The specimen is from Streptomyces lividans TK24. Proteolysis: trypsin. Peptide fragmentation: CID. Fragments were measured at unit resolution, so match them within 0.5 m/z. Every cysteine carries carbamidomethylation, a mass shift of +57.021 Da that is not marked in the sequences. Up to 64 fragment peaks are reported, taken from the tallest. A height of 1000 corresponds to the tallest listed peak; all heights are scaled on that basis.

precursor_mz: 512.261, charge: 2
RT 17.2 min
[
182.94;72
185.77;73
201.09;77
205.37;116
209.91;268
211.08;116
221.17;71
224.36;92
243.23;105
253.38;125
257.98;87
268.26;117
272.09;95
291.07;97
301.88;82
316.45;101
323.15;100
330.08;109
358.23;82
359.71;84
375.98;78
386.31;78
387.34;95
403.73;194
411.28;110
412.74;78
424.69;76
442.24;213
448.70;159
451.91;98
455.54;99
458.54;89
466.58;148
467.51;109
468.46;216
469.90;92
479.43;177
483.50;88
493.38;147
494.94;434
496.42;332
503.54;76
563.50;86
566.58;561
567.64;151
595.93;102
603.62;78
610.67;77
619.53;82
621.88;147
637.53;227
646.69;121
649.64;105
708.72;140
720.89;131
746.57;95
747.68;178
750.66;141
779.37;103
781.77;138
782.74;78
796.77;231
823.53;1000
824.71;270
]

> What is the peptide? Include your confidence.
VTDAAYEVR
Reliability: near certain, 99%
Close rivals: nothing close

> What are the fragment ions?
316.45: b3 | 387.34: b4 | 458.54: b5 | 503.54: parent-H2O^2+ | 566.58: y4 | 567.64: y4 iso1 | 603.62: b6-H2O | 637.53: y5 | 708.72: y6 | 750.66: b7 | 823.53: y7 | 824.71: y7 iso1

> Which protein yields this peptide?
Aminopeptidase N (pepN, Q11010), residues 284 to 292.

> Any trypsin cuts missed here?
None.

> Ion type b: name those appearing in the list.
b3, b4, b5 and b7.

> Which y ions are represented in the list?
y4, y5, y6 and y7.